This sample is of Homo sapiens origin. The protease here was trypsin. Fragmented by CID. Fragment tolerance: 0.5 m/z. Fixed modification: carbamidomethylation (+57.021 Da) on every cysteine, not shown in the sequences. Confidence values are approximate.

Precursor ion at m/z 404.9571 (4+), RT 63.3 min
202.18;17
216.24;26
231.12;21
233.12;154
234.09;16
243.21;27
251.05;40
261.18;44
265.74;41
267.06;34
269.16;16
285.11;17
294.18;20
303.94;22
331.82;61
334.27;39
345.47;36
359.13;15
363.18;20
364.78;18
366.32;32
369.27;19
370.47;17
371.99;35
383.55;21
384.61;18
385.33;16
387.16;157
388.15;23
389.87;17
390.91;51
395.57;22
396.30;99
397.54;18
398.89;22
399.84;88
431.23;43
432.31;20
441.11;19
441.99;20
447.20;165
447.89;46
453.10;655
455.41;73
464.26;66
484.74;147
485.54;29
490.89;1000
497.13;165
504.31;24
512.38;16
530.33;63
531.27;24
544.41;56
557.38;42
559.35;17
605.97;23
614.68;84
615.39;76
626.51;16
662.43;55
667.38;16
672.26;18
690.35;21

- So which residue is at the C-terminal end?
  The residue is lysine (K).

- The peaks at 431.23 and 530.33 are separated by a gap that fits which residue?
  The spacing comes out at 99.10. That corresponds to valine (V), residue mass 99.07.

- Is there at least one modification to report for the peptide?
  No, nothing to report.

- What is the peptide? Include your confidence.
  FLKDWEMHVHFK
Estimated confidence: very high

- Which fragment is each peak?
  a2 = 233.12, b2-H2O = 243.21, b2 = 261.18, b9(3+) = 396.30, y6(2+) = 399.84, y3 = 431.23, y10(3+) = 453.10, y7(2+) = 464.26, y11(3+) or b11(3+) = 490.89, b4 = 504.31, y4 = 530.33, y4 M+1 = 531.27, y8(2+) = 557.38, y9(2+) = 614.68, b5 = 690.35

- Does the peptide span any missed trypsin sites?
  After K3; 1 in total.

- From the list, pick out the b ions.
  b2, b4, b5 and b9.

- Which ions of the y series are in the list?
  y3, y4, y6, y7, y8, y9 and y10.